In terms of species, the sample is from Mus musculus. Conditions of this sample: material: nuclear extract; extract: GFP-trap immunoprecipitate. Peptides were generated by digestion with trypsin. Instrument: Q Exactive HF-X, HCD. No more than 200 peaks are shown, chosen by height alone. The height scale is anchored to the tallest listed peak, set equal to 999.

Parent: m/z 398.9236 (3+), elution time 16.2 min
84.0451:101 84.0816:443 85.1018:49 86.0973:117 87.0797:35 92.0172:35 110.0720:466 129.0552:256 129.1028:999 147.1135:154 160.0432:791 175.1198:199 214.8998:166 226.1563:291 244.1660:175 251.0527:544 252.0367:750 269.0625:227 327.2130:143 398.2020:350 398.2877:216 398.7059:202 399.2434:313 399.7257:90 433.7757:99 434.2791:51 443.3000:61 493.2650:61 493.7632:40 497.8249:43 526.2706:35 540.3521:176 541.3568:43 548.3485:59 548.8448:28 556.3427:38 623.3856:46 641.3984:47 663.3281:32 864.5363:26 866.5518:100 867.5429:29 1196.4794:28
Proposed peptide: VTKPKTPAKPK
Assignment confidence: fairly high
Not ruled out: -
Modified residues: none
Explained intensity: 34%
Bonds covered: 8 of 10
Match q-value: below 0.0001
Taxon: Mus musculus
Order taken from the database: P4-K5, A8-K9
Assignments: 147.1135 = y1+; 244.1660 = y2+; 443.3000 = y4+; 540.3521 = y5+; 641.3984 = y6+; 866.5518 = y8+; 433.7757 = y8++; 497.8249 = y9++; 548.3485 = y10++; 129.1028 = y1-H2O+; 226.1563 = y2-H2O+; 623.3856 = y6-H2O+; 84.0816 = imm. K-NH3; 434.2791 = y8++ iso1; 541.3568 = y5+ iso1